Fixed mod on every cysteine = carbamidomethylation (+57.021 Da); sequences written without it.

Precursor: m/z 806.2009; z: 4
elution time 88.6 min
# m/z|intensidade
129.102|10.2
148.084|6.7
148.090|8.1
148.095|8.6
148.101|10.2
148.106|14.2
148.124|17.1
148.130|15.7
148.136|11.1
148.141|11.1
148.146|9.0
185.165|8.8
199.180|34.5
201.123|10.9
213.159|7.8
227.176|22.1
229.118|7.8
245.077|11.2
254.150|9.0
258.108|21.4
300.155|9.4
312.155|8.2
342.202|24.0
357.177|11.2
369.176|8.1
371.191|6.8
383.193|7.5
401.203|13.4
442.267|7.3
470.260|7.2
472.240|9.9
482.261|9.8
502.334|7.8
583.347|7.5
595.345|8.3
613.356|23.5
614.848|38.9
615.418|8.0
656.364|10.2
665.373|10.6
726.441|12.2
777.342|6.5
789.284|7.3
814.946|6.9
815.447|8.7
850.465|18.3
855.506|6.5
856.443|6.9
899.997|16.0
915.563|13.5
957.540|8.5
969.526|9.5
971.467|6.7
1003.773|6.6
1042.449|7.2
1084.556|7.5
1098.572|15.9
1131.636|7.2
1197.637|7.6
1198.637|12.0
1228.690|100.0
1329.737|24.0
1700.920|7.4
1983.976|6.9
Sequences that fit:
  IIDLSAIQDEVILVAADLTPSETAQLNLKK (0.99)
Chemical formula: C143H245N35O48; Calculated mass: 3220.7806 Da; Explained intensity: 66%; Cleavages seen: 16 of 29; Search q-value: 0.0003; From protein: Phosphoenolpyruvate-protein phosphotransferase (ptsI, P08839); Location: 146-175; Neutral mass: 3220.774 Da
Fragment assignments:
y1-H2O	129.102
int. VI-CO	185.165
a2	199.180
int. LS	201.123
int. VI	213.159
b2	227.176
int. ID	229.118
int. DE	245.077
int. AAD	258.108
int. ADL	300.155
b3	342.202
int. IQD	357.177
int. AADL	371.191
int. ADLT	401.203
y4	502.334
b6-H2O	595.345
b6	613.356
y11^2	614.848
y5	615.418
y12-H2O^2	656.364
y12^2	665.373
b7	726.441
y15^2	814.946
y15^2 iso1	815.447
y16^2	850.465
y17^2	899.997
y8	915.563
b9	969.526
b10	1098.572
y10	1131.636
b11	1197.637
y11	1228.690
y12	1329.737

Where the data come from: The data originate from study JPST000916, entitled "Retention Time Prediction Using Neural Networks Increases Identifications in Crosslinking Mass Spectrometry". The biological material was derived from Escherichia coli. Proteins were digested with trypsin. Source instrument: Q Exactive.